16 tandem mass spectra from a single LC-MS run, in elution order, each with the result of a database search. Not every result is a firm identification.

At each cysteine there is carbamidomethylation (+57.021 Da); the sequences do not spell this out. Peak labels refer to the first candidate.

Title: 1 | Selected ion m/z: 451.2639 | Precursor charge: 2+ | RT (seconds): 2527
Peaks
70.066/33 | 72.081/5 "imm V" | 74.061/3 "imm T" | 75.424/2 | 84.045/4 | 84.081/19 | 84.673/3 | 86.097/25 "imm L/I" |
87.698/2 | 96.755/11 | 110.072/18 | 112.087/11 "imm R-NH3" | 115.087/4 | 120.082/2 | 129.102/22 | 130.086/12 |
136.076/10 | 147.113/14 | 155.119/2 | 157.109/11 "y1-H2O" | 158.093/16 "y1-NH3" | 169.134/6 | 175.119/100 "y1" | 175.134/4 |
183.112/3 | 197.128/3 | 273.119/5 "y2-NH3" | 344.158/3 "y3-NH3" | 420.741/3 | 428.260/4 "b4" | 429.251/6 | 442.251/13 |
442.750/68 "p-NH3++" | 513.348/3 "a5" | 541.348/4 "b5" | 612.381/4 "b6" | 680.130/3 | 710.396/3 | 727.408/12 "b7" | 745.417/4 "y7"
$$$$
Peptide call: RVTAIADR [probable]
Modified residues: none
Formula: C37H68N14O12
Bonds covered: 5 of 7

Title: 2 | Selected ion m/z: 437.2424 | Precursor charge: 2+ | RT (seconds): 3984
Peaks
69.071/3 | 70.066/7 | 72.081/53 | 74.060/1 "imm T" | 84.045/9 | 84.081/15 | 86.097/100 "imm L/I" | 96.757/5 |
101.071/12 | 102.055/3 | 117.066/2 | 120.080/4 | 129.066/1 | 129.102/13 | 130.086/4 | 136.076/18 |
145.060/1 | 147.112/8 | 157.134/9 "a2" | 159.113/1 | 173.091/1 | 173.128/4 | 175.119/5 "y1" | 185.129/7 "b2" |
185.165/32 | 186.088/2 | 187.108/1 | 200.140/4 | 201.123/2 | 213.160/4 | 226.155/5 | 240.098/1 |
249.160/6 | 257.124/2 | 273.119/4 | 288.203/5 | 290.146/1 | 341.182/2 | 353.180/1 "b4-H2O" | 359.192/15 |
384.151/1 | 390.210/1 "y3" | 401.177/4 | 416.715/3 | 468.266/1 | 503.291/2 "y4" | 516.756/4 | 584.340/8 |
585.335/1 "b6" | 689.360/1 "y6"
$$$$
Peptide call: IAADLTNR [uncertain]

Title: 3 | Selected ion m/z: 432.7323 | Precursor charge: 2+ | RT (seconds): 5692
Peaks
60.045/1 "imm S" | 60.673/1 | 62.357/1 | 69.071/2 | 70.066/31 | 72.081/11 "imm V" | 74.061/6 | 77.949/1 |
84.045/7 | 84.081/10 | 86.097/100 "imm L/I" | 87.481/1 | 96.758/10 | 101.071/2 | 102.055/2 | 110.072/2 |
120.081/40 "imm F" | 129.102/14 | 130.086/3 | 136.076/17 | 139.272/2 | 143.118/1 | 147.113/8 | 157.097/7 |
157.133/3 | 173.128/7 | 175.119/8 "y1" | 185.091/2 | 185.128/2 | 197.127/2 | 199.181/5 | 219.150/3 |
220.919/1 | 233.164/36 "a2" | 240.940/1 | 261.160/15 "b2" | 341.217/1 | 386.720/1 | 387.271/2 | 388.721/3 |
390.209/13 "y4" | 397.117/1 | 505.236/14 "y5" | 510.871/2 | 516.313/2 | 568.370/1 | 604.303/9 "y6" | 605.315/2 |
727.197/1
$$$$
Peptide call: LFVDGASR [uncertain]

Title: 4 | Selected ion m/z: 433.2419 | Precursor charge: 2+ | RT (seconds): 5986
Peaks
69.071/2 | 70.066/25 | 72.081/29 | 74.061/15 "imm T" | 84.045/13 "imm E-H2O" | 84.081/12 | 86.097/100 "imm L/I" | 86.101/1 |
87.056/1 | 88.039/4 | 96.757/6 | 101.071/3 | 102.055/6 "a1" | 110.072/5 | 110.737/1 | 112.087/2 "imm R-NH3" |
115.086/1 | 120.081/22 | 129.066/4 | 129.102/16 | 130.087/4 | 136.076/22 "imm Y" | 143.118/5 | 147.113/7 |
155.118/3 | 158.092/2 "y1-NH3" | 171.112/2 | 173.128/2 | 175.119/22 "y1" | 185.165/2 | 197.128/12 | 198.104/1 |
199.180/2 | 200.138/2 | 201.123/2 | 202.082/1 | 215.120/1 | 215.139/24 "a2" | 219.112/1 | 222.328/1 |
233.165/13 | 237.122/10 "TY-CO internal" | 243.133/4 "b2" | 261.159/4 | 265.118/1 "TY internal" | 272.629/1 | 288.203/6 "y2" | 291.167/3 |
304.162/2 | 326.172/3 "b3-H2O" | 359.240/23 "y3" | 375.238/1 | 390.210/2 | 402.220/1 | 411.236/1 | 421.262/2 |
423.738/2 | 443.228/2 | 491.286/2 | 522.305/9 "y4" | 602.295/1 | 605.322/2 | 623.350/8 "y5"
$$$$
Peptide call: EITYAIR [favoured]

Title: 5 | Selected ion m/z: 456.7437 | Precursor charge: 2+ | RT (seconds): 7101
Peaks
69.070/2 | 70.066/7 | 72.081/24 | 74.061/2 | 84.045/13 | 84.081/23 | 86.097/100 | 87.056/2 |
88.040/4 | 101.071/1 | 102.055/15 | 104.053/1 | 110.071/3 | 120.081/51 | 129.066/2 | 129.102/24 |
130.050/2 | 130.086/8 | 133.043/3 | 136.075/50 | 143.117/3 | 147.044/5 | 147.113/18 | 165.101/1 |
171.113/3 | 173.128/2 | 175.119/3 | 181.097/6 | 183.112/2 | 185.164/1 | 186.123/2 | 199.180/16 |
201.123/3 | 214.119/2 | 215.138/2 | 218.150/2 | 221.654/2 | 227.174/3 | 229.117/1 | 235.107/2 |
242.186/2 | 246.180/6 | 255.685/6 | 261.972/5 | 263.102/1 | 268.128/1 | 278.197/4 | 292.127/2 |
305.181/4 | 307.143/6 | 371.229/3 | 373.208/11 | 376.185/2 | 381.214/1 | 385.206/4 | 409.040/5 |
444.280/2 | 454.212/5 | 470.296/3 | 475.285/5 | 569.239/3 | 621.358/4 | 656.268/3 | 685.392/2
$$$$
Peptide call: no peptide assigned
Part of the spectrum fits: LKEVLESDFCK/3 at m/z 456.57, with y1 = 147.113; b2 = 242.186; y2 = 307.143; b3 = 371.229; y3 = 454.212; b4 = 470.296; y4 = 569.239; y5 = 656.268

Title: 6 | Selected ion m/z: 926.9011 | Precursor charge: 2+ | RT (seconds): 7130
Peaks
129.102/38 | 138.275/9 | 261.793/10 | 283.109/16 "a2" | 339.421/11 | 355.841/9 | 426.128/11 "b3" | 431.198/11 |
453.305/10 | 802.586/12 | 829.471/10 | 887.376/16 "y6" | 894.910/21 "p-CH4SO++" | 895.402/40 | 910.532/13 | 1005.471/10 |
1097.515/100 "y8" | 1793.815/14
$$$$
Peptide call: M[+15.9949]YDDSKPIFNCYQR [uncertain]

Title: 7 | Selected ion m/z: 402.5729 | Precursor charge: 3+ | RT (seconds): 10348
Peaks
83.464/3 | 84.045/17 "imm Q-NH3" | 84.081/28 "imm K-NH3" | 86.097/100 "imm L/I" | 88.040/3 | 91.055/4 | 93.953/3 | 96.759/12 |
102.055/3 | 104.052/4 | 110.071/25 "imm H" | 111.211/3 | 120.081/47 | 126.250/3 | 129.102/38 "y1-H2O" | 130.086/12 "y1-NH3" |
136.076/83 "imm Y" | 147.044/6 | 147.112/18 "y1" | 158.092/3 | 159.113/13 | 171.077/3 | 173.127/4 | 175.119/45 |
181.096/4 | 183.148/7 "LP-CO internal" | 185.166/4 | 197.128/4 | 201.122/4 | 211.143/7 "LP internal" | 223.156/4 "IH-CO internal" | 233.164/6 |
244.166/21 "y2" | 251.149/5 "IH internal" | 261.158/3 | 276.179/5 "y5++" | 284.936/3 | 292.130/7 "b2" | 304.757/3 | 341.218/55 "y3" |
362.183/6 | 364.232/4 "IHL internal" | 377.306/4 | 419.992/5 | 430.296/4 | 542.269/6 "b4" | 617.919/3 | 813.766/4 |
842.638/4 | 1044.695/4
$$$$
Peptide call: YQIHLPLPPK [probable]
Modified residues: none
Formula: C59H92N14O13
Bonds covered: 6 of 9

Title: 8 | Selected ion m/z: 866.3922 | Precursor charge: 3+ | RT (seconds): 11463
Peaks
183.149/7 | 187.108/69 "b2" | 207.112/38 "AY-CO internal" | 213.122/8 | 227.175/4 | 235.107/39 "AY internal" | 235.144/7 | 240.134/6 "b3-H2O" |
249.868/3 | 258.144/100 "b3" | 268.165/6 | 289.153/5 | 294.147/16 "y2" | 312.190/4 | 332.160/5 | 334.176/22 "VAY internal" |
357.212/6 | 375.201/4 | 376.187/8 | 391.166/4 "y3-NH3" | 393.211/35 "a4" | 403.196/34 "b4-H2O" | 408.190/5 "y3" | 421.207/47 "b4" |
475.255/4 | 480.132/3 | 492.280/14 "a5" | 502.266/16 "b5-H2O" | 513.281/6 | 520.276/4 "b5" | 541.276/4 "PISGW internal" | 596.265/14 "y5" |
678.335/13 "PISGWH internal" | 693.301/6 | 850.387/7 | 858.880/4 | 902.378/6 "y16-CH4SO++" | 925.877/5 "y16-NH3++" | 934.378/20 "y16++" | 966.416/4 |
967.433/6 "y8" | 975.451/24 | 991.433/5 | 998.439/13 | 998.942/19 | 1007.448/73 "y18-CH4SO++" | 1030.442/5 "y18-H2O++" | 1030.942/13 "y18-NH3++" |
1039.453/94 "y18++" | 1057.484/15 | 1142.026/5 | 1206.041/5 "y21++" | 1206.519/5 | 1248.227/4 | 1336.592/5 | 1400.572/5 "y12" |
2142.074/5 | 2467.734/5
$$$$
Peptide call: SVAYVPISGWHGDNM[+15.9949]IEESTNM[+15.9949]K [probable]
Modified residues: oxidation on M15 and oxidation on M22
Formula: C111H169N29O39S2
Bonds covered: 10 of 22

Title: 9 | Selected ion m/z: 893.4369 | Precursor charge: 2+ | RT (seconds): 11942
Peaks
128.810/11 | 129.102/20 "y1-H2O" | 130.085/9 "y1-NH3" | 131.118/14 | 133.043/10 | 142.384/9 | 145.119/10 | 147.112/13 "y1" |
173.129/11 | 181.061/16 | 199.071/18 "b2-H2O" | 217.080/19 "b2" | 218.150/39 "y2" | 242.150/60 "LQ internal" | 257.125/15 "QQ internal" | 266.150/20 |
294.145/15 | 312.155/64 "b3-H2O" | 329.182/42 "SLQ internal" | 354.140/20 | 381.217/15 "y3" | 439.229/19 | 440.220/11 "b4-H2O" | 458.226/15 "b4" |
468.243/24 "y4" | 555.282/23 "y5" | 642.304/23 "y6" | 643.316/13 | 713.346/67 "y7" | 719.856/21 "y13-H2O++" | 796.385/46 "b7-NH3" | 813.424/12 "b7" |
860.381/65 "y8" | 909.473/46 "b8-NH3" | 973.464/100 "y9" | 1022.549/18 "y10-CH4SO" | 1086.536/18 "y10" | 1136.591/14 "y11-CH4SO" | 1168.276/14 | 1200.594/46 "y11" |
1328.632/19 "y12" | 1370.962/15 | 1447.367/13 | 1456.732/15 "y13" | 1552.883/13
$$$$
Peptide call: ESLQQNILM[+15.9949]ASSSYAK [secure]
Modified residues: oxidation on M9
Formula: C75H124N20O28S
Bonds covered: 14 of 15

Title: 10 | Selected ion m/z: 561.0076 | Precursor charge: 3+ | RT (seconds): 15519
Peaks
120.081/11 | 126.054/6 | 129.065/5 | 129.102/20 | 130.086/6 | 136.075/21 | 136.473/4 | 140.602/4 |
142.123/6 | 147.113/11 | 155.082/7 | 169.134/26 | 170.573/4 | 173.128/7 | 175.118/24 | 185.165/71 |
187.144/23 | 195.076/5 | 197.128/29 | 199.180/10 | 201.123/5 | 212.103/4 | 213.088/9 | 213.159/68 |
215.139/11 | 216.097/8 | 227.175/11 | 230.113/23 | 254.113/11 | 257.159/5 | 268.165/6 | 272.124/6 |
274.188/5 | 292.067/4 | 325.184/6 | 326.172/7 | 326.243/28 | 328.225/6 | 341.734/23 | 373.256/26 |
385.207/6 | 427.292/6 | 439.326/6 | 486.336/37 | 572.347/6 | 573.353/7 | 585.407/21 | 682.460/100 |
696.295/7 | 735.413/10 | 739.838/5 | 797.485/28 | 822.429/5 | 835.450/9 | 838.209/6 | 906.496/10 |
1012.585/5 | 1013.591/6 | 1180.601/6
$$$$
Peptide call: unidentified

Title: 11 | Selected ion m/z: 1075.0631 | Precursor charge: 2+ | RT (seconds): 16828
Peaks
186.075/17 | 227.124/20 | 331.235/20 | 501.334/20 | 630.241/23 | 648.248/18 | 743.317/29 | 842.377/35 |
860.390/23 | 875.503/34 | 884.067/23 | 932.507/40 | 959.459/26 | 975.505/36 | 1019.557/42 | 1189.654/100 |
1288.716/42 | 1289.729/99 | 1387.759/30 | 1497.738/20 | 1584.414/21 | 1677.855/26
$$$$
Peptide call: no confident match

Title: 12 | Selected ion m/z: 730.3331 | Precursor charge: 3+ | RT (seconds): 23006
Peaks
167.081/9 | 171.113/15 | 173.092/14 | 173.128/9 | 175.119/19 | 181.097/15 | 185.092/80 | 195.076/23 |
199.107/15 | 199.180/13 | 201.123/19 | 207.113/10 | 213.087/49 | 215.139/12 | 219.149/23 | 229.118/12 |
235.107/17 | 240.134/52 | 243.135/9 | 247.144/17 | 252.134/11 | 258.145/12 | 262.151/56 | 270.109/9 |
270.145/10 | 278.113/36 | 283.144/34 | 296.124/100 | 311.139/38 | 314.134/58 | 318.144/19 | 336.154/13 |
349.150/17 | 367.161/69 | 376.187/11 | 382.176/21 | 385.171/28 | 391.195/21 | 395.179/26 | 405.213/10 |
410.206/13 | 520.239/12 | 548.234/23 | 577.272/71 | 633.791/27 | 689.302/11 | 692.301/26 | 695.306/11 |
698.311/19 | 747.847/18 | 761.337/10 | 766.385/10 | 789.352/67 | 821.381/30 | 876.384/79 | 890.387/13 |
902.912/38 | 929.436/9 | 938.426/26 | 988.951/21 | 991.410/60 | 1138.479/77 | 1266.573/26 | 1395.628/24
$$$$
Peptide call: no peptide assigned

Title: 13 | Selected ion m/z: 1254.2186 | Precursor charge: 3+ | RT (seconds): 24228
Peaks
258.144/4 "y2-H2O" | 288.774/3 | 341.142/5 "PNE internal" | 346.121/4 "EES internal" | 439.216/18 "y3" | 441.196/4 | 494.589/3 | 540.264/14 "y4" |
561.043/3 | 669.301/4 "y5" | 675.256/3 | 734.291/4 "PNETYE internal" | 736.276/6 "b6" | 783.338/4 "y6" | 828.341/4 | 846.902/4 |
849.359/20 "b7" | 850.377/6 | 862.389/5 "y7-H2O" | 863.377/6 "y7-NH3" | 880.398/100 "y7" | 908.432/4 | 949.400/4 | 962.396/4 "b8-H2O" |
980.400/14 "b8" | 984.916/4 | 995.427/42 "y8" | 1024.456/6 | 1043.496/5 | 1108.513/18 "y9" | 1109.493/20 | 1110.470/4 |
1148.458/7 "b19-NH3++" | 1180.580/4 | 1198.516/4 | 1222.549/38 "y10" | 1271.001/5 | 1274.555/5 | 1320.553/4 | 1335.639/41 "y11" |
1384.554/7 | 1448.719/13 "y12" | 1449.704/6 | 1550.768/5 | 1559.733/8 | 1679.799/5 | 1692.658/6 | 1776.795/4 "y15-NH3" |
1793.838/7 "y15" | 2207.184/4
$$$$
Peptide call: M[+15.9949]KEESDIMEQM[+15.9949]YGSYIDETILNLDPNETYEK [secure]
Modified residues: oxidation on M1 and oxidation on M11
Formula: C160H246N36O62S3
Bonds covered: 14 of 30

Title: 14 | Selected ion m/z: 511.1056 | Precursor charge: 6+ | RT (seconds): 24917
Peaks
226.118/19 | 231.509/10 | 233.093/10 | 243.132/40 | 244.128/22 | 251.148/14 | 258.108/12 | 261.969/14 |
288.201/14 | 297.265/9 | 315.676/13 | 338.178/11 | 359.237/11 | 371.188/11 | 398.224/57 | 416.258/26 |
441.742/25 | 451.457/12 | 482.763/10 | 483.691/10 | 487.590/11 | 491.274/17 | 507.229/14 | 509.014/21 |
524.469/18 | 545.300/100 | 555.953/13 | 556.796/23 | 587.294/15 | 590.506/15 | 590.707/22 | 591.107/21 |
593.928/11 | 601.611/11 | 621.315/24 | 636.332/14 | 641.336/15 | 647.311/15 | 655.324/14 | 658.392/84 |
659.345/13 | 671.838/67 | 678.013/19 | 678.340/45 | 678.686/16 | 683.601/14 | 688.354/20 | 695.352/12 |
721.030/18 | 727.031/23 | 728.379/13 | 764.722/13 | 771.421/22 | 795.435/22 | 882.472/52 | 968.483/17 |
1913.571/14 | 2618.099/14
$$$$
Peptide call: unidentified

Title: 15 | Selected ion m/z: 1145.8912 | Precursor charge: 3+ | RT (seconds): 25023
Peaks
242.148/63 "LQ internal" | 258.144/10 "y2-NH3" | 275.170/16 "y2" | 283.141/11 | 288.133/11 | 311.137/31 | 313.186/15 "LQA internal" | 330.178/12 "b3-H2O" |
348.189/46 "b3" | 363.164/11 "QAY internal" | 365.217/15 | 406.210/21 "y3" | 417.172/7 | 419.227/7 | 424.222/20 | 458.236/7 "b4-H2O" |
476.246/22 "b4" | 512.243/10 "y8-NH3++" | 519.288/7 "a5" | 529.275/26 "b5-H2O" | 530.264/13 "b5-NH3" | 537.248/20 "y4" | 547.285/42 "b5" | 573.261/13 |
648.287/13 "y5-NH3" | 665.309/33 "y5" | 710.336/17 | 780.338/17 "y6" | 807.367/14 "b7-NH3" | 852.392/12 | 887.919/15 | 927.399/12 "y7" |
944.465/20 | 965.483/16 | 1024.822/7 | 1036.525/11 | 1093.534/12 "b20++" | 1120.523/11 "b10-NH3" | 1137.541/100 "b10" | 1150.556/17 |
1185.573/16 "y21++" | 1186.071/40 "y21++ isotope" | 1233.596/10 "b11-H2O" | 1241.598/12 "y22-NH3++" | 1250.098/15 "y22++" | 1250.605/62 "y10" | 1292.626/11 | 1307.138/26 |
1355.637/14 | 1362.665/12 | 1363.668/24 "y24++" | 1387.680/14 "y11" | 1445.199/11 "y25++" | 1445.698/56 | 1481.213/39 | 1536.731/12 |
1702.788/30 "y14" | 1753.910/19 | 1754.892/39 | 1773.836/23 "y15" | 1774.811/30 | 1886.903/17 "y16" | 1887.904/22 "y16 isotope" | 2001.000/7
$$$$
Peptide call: SFLQAYNLEANNAILAGEEHLPLFDQMMQK [secure]
Modified residues: none
Formula: C153H235N39O47S2
Bonds covered: 18 of 29

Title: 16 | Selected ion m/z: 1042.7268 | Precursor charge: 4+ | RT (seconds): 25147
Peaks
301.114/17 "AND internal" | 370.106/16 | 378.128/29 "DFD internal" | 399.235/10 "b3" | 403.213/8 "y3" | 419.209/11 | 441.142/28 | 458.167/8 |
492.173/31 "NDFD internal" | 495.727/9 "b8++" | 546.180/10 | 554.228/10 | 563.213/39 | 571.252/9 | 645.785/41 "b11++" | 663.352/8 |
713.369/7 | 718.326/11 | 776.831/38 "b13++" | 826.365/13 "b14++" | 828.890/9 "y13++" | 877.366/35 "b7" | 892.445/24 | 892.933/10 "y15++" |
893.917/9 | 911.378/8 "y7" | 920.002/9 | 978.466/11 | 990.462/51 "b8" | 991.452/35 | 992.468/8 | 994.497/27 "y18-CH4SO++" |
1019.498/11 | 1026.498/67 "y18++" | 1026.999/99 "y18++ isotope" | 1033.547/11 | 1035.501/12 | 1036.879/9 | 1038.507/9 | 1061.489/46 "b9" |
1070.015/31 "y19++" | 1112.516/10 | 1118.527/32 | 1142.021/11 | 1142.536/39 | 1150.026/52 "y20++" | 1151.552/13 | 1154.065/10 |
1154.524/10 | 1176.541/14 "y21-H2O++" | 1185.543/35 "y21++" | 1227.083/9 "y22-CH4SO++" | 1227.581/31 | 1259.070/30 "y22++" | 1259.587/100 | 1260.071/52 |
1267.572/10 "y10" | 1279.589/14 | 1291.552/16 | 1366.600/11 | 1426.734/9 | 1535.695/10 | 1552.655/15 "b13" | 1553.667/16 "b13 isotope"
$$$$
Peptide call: RLESM[+15.9949]DEIANDFDVFACSPGLGAFELLKDETM[+15.9949]MPMR [uncertain]; alternatively RLESM[+15.9949]DEIANDFDVFACSPGLGAFELLKDETMM[+15.9949]PMR [outside chance]; alternatively RLESM[+15.9949]DEIANDFDVFACSPGLGAFELLKDETMMPM[+15.9949]R [outside chance]
The fragments leave the site open.

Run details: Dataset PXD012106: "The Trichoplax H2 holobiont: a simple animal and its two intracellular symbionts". The sample analysed here came from Trichoplax sp. H2. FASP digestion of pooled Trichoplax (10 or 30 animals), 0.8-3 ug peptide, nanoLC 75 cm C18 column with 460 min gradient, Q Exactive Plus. Experimental condition: material: whole animals. Proteolysis: trypsin. Spectra were acquired by HCD fragmentation.